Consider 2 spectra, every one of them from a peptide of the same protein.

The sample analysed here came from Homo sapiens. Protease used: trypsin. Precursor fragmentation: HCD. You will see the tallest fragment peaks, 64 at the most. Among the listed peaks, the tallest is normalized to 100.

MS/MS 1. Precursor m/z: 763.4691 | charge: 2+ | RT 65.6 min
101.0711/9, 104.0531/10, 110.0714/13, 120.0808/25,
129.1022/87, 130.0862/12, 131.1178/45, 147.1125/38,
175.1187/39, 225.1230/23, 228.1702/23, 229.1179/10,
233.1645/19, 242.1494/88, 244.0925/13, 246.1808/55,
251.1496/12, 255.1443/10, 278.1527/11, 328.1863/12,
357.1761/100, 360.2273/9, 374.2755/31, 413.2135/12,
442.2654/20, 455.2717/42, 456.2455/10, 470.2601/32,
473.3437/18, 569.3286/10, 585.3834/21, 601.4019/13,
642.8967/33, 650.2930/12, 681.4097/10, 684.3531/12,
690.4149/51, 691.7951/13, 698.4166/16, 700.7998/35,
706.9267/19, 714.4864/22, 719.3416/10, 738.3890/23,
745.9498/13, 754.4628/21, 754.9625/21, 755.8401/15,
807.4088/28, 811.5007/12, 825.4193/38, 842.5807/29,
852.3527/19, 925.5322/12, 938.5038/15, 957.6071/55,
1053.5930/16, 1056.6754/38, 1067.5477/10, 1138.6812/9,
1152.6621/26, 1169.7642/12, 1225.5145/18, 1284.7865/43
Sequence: LQDLVDKLQVKVK
Conf.: 0.99
Annotation: 101.0711 Imm-Q | 129.1022 y1-18 | 130.0862 y1-17 | 147.1125 y1 | 225.1230 b2-17 | 228.1702 y2-18 | 229.1179 int DL | 242.1494 b2 | 244.0925 int QD | 246.1808 y2 | 328.1863 int DLV | 357.1761 b3 | 374.2755 y3 | 442.2654 a4 | 456.2455 int QDLV | 470.2601 b4 | 473.3437 y4 | 569.3286 b5 | 585.3834 y10(2+) | 601.4019 y5 | 642.8967 y11(2+) | 681.4097 b12-18(2+) | 684.3531 b6 | 690.4149 b12(2+) | 698.4166 y12-17(2+) | 706.9267 y12(2+) | 714.4864 y6 | 754.4628 p-18(2+) | 754.9625 p-18(2+)+i | 842.5807 y7 | 925.5322 b8 | 957.6071 y8 | 1053.5930 b9 | 1056.6754 y9 | 1152.6621 b10 | 1169.7642 y10 | 1284.7865 y11

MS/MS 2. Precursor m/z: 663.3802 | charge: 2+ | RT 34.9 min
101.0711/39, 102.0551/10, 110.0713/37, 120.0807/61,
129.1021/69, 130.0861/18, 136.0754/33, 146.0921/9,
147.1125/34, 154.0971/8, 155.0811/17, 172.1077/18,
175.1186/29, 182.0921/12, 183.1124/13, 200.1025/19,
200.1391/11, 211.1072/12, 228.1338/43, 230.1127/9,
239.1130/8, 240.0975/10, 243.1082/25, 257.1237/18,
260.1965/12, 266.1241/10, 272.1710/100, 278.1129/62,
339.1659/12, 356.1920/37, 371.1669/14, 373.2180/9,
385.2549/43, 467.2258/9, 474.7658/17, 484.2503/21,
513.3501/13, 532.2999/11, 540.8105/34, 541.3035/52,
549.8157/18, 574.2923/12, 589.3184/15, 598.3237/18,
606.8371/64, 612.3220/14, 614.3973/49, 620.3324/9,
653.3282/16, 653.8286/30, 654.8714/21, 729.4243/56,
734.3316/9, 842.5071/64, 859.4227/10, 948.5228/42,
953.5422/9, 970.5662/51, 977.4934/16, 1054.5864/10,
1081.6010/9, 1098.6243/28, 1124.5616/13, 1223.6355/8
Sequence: INQQLDTKLPR
Conf.: 0.99
Annotation: 101.0711 Imm-Q | 175.1186 y1 | 200.1391 a2 | 211.1072 b2-17 | 228.1338 b2 | 243.1082 int NQ | 257.1237 int QQ | 272.1710 y2 | 339.1659 b3-17 | 356.1920 b3 | 371.1669 int NQQ | 385.2549 y3 | 467.2258 b4-17 | 484.2503 b4 | 513.3501 y4 | 540.8105 y9-18(2+) | 541.3035 y9-17(2+) | 549.8157 y9(2+) | 598.3237 y10-17(2+) | 606.8371 y10(2+) | 614.3973 y5 | 654.8714 p-17(2+) | 729.4243 y6 | 842.5071 y7 | 953.5422 y8-17 | 970.5662 y8 | 1054.5864 b9 | 1081.6010 y9-17 | 1098.6243 y9

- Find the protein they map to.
  Myosin-3 (MYH3, P11055).